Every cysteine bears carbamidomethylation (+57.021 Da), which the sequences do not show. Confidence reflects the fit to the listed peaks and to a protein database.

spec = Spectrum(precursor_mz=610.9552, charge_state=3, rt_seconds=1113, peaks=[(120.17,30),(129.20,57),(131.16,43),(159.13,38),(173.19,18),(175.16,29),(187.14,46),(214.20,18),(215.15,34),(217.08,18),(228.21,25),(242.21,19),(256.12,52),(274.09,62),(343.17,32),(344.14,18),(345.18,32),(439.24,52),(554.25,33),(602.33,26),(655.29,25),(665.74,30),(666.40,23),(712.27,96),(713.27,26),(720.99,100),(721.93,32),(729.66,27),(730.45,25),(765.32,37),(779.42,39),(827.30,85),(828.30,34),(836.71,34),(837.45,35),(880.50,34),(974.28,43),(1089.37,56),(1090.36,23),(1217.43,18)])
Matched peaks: y1 +R 175.16 | y3 +YT 439.24 | y4 +D 554.25 | y5 +T 655.29 | y6 +G 712.27 | y7 +N(deam) 827.30 | y8 +F 974.28 | y9 +D 1089.37 | y10 +K 1217.43 | y11^2+ +I 665.74 | y12^2+ +Q 729.66 | y13^2+ +V 779.42 | y14^2+ +D 836.71 | y15^2+ +S 880.50 | b2 +AS 159.13 | b3 +D 274.09 | a2 131.16 | immonium F 120.17 | y6 iso1 713.27 | y7 iso1 828.30 | y9 iso1 1090.36
Likeliest peptide: ASDVQIKDFN(deam)GTDYTR
Reliability: 98%
Close rivals: none close
PTMs: deamidation on N10; Chemical formula: C78H119N21O30; Theoretical neutral mass: 1829.8432 Da; Mass error: +0.3 ppm; Cleavages seen: 14 of 15; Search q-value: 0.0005; From protein: DNA topoisomerase 2 (Top2, P15348); Precursor neutral mass: 1829.844 Da

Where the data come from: Organisms in this study: Drosophila melanogaster and Homo sapiens. The sample: strain: S2. Cleavage enzyme: trypsin. Which instrument? Orbitrap Fusion. Fragment masses are of low resolution, good to about 0.5 m/z.